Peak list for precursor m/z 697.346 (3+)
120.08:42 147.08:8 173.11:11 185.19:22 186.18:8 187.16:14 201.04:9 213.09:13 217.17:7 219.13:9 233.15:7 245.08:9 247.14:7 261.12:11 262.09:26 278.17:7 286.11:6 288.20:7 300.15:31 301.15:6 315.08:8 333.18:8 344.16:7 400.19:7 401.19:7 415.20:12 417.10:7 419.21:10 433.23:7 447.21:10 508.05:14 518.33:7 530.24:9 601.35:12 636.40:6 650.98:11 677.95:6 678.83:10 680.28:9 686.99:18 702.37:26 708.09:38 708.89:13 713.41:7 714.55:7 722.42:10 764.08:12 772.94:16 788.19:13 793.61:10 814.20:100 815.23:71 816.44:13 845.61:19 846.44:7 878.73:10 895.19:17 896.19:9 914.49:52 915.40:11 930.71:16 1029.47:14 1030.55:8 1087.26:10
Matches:
* ADIFVTATGNADVITADHMK (confident, 99%)
Formula: C90H144N24O31S | Calculated mass: 2089.0150 Da | Explained intensity: 35% | Backbone bonds with an ion: 15 of 19 | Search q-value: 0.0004 | Source protein: Adenosylhomocysteinase (ahcY, A0ABU5LNU6) | Residues: 311-330
Peak assignments: 120.08: immonium F; 147.08: y1; 187.16: b2; 261.12: y2-17; 278.17: y2; 300.15: b3; 415.20: y3; 447.21: b4; 518.33: a5; 530.24: y4; 601.35: y5; 636.40: y12^2; 677.95: y13-18^2; 686.99: y13^2; 702.37: y6; 713.41: y14-18^2; 722.42: y14^2; 772.94: y15^2; 914.49: y8; 915.40: y8 isotope; 1029.47: y9; 1030.55: y9 isotope

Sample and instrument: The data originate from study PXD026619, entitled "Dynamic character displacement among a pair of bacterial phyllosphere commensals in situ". Organisms in this study: Rhizobium sp. Leaf68 and Sphingomonas sp. Leaf257. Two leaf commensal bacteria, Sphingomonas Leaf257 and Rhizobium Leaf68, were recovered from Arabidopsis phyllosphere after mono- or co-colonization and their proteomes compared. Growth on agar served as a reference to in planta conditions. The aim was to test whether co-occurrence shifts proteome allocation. The proteins underwent trypsin digestion. Note that the data were acquired on Orbitrap Fusion with HCD fragmentation. The fragment scans are low resolution (about ±0.5 m/z).